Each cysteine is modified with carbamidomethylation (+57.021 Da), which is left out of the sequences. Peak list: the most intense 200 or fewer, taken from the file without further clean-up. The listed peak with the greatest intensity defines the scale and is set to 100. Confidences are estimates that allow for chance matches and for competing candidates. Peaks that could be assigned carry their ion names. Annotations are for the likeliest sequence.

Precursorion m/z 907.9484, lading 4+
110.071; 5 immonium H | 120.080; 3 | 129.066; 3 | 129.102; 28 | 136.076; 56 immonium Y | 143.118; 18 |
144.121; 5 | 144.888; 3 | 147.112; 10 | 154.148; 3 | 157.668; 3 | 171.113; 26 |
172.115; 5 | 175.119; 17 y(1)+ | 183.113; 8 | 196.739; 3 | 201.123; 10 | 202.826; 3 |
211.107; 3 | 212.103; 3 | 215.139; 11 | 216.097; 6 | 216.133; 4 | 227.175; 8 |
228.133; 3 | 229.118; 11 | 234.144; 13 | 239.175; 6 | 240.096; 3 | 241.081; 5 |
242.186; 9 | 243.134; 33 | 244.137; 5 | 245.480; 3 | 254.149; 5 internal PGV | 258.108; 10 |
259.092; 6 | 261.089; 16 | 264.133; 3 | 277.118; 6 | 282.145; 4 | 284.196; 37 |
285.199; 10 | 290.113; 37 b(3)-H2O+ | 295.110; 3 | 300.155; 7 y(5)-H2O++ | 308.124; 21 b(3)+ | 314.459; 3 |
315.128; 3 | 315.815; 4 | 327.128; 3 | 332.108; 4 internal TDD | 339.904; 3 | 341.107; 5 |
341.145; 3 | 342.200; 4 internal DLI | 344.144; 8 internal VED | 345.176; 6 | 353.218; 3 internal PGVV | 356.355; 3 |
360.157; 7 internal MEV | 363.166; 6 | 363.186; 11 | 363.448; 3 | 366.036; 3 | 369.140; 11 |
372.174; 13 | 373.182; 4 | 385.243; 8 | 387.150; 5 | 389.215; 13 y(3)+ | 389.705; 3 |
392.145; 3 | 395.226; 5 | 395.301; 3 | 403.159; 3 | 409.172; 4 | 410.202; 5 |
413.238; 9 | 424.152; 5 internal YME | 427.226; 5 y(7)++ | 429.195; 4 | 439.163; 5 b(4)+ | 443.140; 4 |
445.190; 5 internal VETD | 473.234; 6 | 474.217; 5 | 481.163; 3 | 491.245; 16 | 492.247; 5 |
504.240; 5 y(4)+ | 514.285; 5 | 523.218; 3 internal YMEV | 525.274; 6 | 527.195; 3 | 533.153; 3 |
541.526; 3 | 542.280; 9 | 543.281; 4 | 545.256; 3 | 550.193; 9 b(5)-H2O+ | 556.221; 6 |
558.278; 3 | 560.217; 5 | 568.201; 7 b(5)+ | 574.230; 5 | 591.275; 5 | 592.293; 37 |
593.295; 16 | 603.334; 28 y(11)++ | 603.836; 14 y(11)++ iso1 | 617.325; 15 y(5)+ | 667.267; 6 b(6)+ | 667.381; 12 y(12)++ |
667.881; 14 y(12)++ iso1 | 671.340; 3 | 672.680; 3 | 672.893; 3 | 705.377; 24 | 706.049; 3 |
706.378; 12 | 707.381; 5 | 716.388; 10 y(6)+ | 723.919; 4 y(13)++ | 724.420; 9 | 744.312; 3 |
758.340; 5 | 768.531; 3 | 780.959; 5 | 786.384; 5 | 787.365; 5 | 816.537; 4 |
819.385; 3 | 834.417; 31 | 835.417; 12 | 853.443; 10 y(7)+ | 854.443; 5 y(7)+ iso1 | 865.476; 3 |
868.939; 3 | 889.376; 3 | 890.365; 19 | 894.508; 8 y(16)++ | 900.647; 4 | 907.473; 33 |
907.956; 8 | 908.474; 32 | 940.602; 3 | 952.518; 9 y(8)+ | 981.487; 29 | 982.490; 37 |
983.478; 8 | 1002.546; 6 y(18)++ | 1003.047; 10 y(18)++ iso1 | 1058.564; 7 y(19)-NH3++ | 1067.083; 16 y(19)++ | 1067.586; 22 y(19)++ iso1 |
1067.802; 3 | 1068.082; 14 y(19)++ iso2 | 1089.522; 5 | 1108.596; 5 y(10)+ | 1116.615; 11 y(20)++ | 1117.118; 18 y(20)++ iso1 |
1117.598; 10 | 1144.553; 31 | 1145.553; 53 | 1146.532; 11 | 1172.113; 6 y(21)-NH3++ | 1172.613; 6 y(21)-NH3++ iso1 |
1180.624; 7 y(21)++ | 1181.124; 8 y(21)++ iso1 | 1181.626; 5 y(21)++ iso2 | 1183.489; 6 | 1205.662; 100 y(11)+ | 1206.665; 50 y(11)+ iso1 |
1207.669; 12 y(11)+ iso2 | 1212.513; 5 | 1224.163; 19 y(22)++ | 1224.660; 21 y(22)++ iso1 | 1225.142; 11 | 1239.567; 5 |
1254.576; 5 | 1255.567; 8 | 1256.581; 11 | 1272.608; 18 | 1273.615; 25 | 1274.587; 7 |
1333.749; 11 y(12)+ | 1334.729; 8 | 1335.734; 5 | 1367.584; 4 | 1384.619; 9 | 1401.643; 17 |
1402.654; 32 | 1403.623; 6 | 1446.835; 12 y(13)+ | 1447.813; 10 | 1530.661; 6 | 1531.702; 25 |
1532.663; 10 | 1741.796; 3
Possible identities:
1) GSYMEVEDN(+0.98)RSQVETDDLILKPGVVHVIDVDR	likely, 80%
2) GSYMEVEDNRSQ(+0.98)VETDDLILKPGVVHVIDVDR	long shot, 15%
3) GSYMEVEDNRSQVETDDLILKPGVVHVIDVDR with an M+1 precursor	long shot, 5%
Protein: Aquaporin-4 (AQP4, P55087)
Position in protein: 275-306
Taxon: Homo sapiens

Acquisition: The sample is from Homo sapiens. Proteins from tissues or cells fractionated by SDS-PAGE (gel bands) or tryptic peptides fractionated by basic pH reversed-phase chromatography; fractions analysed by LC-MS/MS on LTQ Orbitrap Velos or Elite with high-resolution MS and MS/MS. The sample: clinical group: histologically normal; time: adult; material: spinal cord; extract: basic reversed-phase peptide fractionation; method: basic reversed-phase fractionation, LTQ Orbitrap Elite; fraction: 08. Proteolytic enzyme: trypsin. MS/MS fragmentation: HCD.